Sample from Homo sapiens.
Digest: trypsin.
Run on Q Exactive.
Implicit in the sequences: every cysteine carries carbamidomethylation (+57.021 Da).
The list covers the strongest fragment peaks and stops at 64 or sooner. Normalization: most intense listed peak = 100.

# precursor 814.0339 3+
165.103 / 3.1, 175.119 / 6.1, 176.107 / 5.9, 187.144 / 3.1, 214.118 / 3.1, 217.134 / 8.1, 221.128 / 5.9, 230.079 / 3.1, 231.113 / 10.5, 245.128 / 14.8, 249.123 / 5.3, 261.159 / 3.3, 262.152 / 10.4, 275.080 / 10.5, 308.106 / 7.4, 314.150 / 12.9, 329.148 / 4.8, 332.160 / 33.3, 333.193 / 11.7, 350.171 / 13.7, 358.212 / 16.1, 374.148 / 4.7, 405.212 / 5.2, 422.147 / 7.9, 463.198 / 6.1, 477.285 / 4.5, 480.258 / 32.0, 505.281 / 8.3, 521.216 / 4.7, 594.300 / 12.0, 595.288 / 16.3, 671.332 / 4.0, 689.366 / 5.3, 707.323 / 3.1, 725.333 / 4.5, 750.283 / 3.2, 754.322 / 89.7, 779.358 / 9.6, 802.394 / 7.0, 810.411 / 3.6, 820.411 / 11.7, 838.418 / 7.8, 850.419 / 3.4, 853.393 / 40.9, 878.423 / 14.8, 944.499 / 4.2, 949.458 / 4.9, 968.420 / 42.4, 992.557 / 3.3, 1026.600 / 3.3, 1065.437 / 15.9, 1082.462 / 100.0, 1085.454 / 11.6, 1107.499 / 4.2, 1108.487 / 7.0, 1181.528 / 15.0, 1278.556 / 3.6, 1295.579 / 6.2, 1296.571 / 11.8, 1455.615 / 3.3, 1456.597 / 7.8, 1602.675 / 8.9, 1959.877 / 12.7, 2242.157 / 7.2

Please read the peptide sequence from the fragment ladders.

Precursor at m/z 814.0339 and 3+, hence neutral mass 2439.080 Da.

Beginning at water plus a proton (19.018), read the y ions from the C-terminus:
y1 175.119: +156.101 = R
y2 262.152: +87.033 = S
y3 333.193: +71.041 = A
y4 480.258: +147.065 = F
y5 594.300: +114.042 = N
y6 754.322: +160.022 = C(+57.02)
y7 853.393: +99.071 = V
y8 968.420: +115.027 = D
y9 1082.462: +114.042 = N
y10 1181.528: +99.066 = V
y11 1295.579: +114.051 = N
y12 1455.615: +160.036 = C(+57.02)
y13 1602.675: +147.060 = F
y ion 1959.877: +357.202 = residues left unassigned
Beyond the last y ion, up to the whole peptide (MH+): 480.21 = residues left unassigned

In the b series, reading runs from the N-terminus and begins at a proton (1.007):
b2 249.123: +248.116 = a gap that could be F + T
b3 350.171: +101.048 = T
b ion 725.333: +375.162 = residues left unassigned
b ion 838.418: +113.085 = L/I

Across the two ladders, b 350.171 to the complement of y 1959.877: 131.05 = M
Across the two ladders, b 725.333 to the complement of y 1959.877: 244.12 = a gap that could be F + P, or L/I + M

Combined: [248.116]TM[244.12]LFCNVNDVCNFASR. These steps give only the mass of each gap. I and L are not distinguished.

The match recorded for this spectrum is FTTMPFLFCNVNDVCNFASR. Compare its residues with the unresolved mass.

248.116 Da is FT, whose residues add up to 248.116.
244.12 Da is PF, whose residues add up to 244.121.
Calculated mass 2439.081 Da; observed 2439.080 Da.

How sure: 0.99
Ion assignments: 175.119 (y1) | 214.118 (internal NV) | 221.128 (a2) | 230.079 (internal ND) | 231.113 (b2-18) | 245.128 (y2-17) | 249.123 (b2) | 261.159 (internal FL) | 262.152 (y2) | 275.080 (internal CN) | 308.106 (internal FC) | 329.148 (internal VND) | 332.160 (b3-18) | 333.193 (y3) | 350.171 (b3) | 358.212 (internal PFL) | 374.148 (internal CNV) | 422.147 (internal FCN) | 463.198 (b4-18) | 480.258 (y4) | 505.281 (internal PFLF) | 521.216 (internal FCNV) | 594.300 (y5) | 707.323 (b6-18) | 725.333 (b6) | 754.322 (y6) | 779.358 (internal PFLFCN) | 820.411 (b7-18) | 838.418 (b7) | 853.393 (y7) | 968.420 (y8) | 1065.437 (y9-17) | 1082.462 (y9) | 1181.528 (y10) | 1278.556 (y11-17) | 1295.579 (y11) | 1455.615 (y12) | 1602.675 (y13) | 1959.877 (y16)